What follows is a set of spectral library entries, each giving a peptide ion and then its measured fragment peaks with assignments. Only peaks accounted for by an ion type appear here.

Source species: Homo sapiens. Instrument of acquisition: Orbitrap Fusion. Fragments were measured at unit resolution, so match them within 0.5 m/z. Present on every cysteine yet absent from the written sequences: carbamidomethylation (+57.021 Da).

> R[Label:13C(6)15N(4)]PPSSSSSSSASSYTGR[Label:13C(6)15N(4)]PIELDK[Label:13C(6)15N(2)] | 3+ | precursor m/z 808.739
252.2 7 y2-H2O
270.2 33 y2
383.2 19 y3
512.4 21 y4 or b11-H2O^2
555.9 11 b12-H2O^2
692.5 10 y12^2
709.4 7 b7
722.5 12 y6
803.0 55 prec-H2O^3
852.0 24 b17^2
865.5 7 b9-H2O
883.4 10 b9
945.6 17 y8
946.6 9 y8 M+1
952.5 14 b10-H2O
957.1 16 b19^2
970.4 13 b10
1012.7 13 b20-H2O^2
1021.7 93 b20^2
1041.5 16 b11
1042.5 9 b11 M+1
1046.6 26 y9
1047.6 15 y9 M+1
1078.3 36 b21^2
1126.8 16 b22-H2O^2
1128.4 11 b12
1129.7 19 y22^2
1135.8 100 b22^2
1197.5 8 b13-H2O
1209.6 15 y10
1210.6 12 y10 M+1
1215.6 9 b13
1296.7 15 y11
1297.6 9 y11 M+1
1383.7 16 y12
1384.7 11 y12 M+1
Posterior probability: 99%

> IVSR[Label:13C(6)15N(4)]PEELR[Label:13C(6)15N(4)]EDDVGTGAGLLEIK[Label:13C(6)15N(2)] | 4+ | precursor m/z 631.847
185.1 27 a2
213.2 8 b2
268.2 24 y2
379.2 7 y3-H2O
397.4 7 y3
510.4 20 y4
511.3 6 y4 M+1
672.9 12 b11^2
680.5 24 y6
730.5 100 b12^2
751.5 13 y7
752.5 6 y7 M+1
780.1 16 b13^2
804.7 15 y22^3
808.6 61 y8
809.5 28 y8 M+1
821.4 6 b7
878.6 13 b16-H2O^2
887.4 14 b16^2
942.6 16 b18-H2O^2
951.7 18 b18^2
999.2 8 b19-H2O^2
Posterior probability: 99%

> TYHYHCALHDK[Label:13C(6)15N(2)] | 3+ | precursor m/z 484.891
136.0 47 imm Y
137.0 51 y1-H2O
155.1 24 y1
237.1 100 a2
253.2 27 y2-NH3
270.2 26 y2
384.2 10 b3-H2O
389.2 9 y3-H2O
402.2 21 b3
407.2 32 y3
444.9 16 y7^2
458.2 10 b7-H2O^2
467.2 9 b7^2
520.3 16 y4
526.5 21 y8^2
591.3 18 y5
594.9 20 y9^2
734.4 12 y6-NH3
751.4 25 y6
888.5 18 y7
889.4 10 y7 M+1
1051.5 15 y8
1052.5 9 y8 M+1
Posterior probability: 99%

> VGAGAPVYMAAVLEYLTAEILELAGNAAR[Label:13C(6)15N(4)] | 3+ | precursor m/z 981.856
185.1 26 y1
257.1 24 a4
327.2 14 y3
356.2 35 b5
441.2 21 y4
498.3 100 y5
499.2 28 y5 M+1
552.3 15 b7
569.3 75 y6
570.3 25 y6 M+1
682.4 50 y7
683.4 21 y7 M+1
747.1 32 b15^2
803.6 16 b16^2
811.4 74 y8
812.4 37 y8 M+1
846.3 31 b9
847.4 14 b9 M+1
854.2 12 b17^2
880.6 22 b18-H2O^2
917.4 13 b10
924.5 68 y9
925.4 45 y9 M+1
988.5 26 b11
1037.6 42 y10
1038.5 32 y10 M+1
1087.5 37 b12
1088.6 27 b12 M+1
1166.6 40 y11
1200.6 15 b13
1201.5 15 b13 M+1
1237.6 31 y12
1238.6 27 y12 M+1
1329.6 37 b14
1330.6 47 y25^2
1338.6 29 y13
1339.7 30 y13 M+1
Posterior probability: 99%

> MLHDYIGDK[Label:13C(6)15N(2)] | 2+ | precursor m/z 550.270
110.0 79 imm H
136.1 41 imm Y
137.1 75 y1-H2O
155.0 39 y1
217.1 54 a2
227.1 14 b2-H2O
253.0 29 y2-NH3
270.1 15 y2
327.1 31 y3
382.1 15 b3
428.4 100 y7^2
440.2 15 y4
497.2 17 b4
541.5 14 prec-H2O^2
603.3 16 y5
660.2 12 b5
701.3 19 y6-NH3
718.2 30 y6
855.3 25 y7
Posterior probability: 99%